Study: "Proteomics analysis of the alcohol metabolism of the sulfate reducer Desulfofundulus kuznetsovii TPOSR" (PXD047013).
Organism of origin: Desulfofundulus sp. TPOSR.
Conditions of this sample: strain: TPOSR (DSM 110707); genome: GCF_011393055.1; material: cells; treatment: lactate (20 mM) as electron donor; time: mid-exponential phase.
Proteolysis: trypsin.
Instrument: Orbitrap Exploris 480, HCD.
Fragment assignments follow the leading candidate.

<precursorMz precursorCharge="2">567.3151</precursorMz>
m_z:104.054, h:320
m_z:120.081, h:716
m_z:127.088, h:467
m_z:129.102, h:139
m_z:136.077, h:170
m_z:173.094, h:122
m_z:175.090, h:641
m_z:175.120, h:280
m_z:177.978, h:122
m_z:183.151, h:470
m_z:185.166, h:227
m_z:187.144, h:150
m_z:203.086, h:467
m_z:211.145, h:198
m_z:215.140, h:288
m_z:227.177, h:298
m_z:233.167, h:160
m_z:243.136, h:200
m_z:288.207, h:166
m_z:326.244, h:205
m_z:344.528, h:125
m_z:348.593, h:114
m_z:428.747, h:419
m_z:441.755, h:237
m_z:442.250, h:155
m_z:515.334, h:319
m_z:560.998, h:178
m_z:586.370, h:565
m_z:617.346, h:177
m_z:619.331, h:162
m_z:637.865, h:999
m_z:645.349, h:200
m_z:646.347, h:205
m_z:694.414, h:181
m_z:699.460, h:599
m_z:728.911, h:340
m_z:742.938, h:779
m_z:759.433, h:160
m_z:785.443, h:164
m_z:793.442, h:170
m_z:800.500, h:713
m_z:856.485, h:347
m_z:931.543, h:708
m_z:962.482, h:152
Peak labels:
* 175.120 = y1 +R
* 288.207 = y2 +L
* 515.334 = y4 +NL
* 586.370 = y5 +A
* 699.460 = y6 +L
* 800.500 = y7 +T
* 931.543 = y8 +M
* 203.086 = b2 +AM
* 175.090 = a2
* 104.054 = immonium M
Peptide: AMMTLANLLR (confident)
Mods: none
Molecular formula: C48H88N14O13S2
Calculated monoisotopic mass: 1132.6097 Da
Share of listed intensity explained: 34%
Cleavages seen: 7 of 9